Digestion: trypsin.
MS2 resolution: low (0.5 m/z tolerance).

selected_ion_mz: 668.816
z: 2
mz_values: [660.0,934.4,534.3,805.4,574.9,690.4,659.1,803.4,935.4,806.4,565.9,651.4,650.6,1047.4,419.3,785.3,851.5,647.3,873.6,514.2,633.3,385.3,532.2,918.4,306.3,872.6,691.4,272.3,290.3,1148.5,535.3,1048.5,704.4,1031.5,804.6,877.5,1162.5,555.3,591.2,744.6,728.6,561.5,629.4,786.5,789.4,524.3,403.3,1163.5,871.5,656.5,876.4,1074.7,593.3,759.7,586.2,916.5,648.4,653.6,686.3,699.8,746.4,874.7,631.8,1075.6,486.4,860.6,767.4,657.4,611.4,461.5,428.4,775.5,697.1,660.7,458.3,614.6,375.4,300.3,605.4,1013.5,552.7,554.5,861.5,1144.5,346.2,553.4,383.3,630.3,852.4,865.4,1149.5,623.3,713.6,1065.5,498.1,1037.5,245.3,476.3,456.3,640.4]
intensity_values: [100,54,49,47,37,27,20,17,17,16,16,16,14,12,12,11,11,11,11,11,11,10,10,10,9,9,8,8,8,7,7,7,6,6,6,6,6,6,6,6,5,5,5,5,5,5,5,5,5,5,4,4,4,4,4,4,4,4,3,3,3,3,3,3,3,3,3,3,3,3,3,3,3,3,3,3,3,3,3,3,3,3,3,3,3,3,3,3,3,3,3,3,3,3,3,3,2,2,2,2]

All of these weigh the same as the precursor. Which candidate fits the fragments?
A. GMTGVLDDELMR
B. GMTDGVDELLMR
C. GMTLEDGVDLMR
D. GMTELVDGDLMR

Option C. Count of matched b and y ions: 12 for A, 14 for B, 21 for C and 18 for D.

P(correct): 0.99
Labelled peaks:
mz,ion
306.3,y2
419.3,y3
534.3,y4
633.3,y5
690.4,y6
805.4,y7
934.4,y8
1047.4,y9
1148.5,y10
574.9,y10(2+)
290.3,b3
532.2,b5
647.3,b6
704.4,b7
803.4,b8
918.4,b9
1031.5,b10
1162.5,b11
916.5,y8-H2O
565.9,y10-H2O(2+)
385.3,b4-H2O
514.2,b5-H2O
629.4,b6-H2O
686.3,b7-H2O
785.3,b8-H2O
1013.5,b10-H2O
1144.5,b11-H2O
660.0,p-H2O(2+)
535.3,y4 M+1
630.3,b6-H2O M+1
648.4,b6 M+1
691.4,y6 M+1
786.5,b8-H2O M+1
806.4,y7 M+1
935.4,y8 M+1
1048.5,y9 M+1
1149.5,y10 M+1
1163.5,b11 M+1